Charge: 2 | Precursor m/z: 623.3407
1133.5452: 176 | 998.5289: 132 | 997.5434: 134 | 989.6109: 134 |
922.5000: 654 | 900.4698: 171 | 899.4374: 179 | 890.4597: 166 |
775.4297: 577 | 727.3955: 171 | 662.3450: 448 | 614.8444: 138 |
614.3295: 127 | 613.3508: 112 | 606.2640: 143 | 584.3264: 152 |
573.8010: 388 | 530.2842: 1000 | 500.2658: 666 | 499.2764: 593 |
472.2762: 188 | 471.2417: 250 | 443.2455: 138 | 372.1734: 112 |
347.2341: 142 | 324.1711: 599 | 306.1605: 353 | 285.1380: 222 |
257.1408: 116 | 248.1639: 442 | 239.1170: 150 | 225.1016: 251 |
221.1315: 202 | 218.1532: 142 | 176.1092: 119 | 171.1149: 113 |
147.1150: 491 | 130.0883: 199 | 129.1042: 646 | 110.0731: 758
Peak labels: 147.1150 y1, 248.1639 y2, 347.2341 y3, 662.3450 y6, 775.4297 y7, 922.5000 y8, 530.2842 y9^2, 573.8010 y10^2, 324.1711 b3, 471.2417 b4, 584.3264 b5, 899.4374 b8, 129.1042 y1-H2O, 130.0883 y1-NH3, 306.1605 b3-H2O, 443.2455 a4, 614.3295 prec-H2O^2, 171.1149 int(LG), 225.1016 int(SH), 257.1408 int(HF-CO), 285.1380 int(HF), 372.1734 int(SHF), 110.0731 H immonium
Putative IDs: {"VSHFLGEEVTK": "90%"}
Modified residues: none
Molecular formula: C56H88N14O18
Calculated mass: 1244.6401 Da
Error: +21.5 ppm
Backbone bonds with an ion: 8 of 10
From protein: SAM-dependent methyltransferase (CKN69_06010, A0A2R8A2J5)
Location: 179-189
Order not fixed by the main ion series: G6-E8

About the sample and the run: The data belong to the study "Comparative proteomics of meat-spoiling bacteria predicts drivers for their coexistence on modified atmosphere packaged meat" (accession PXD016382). Recorded for this sample: material: bacterial cells; medium: meat simulation medium; time: exponential growth phase. Proteins were subjected to digestion with trypsin. Peptides were fragmented with HCD and the spectra were recorded on Q Exactive HF-X.